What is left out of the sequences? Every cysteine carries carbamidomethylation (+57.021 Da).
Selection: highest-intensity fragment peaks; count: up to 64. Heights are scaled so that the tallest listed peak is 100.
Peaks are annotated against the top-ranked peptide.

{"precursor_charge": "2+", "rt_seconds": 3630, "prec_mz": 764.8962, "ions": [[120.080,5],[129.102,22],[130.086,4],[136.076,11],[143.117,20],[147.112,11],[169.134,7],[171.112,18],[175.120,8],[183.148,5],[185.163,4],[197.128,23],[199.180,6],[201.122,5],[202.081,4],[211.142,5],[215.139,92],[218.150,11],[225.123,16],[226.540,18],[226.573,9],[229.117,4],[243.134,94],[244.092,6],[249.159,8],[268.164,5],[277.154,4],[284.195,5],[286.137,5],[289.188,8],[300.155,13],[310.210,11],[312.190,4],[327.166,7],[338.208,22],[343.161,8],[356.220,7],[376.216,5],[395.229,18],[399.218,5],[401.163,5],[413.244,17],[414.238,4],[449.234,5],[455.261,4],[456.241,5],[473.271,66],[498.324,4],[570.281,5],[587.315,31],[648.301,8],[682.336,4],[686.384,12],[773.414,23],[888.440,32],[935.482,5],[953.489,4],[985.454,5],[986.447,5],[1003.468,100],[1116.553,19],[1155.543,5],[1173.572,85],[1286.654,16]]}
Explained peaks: 129.10 is y(1)-H2O, 130.09 is y(1)-NH3, 143.12 is internal-IG-CO, 147.11 is y(1), 171.11 is internal-IG, 201.12 is y(2)-NH3, 215.14 is a(2), 218.15 is y(2), 225.12 is b(2)-H2O, 229.12 is internal-ID, 243.13 is b(2), 284.20 is internal-LIG, 286.14 is internal-GID, 289.19 is y(3), 327.17 is internal-PSAA, 338.21 is b(3)-H2O, 356.22 is b(3), 376.22 is y(4), 395.23 is b(4)-H2O, 455.26 is y(5)-H2O, 456.24 is y(5)-NH3, 473.27 is y(5), 587.32 is y(6), 686.38 is y(7), 773.41 is y(8), 888.44 is y(9), 985.45 is y(10)-H2O, 986.45 is y(10)-NH3, 1003.47 is y(10), 1116.55 is y(11), 1173.57 is y(12), 1286.65 is y(13)
Peptide: ELIGIDDSVNPSAAK (confident)
Mods: none | Error: -0.1 ppm | Cleavages seen: 13 of 14 | Source protein: Uncharacterized protein (Ferpe_1999, H9UEV4) | Organism: Fervidobacterium pennivorans | Peptide ends: one end was not made by the enzyme | Order not shown by the fragments: E1-L2

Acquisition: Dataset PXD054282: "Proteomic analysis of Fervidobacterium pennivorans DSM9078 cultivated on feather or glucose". The analysed material came from Fervidobacterium pennivorans DSM 9078. The study asks which enzymes the thermophilic anaerobe Fervidobacterium pennivorans DSM 9078 uses to degrade chicken feather keratin. Cells were grown with feather or glucose as the sole carbon source, and both the cellular proteome and the exoproteome were analysed by label-free shotgun proteomics. Sample conditions: strain: DSM 9078; genome: CP003260. Digestion enzyme: trypsin. Spectra were acquired on Orbitrap Exploris 480.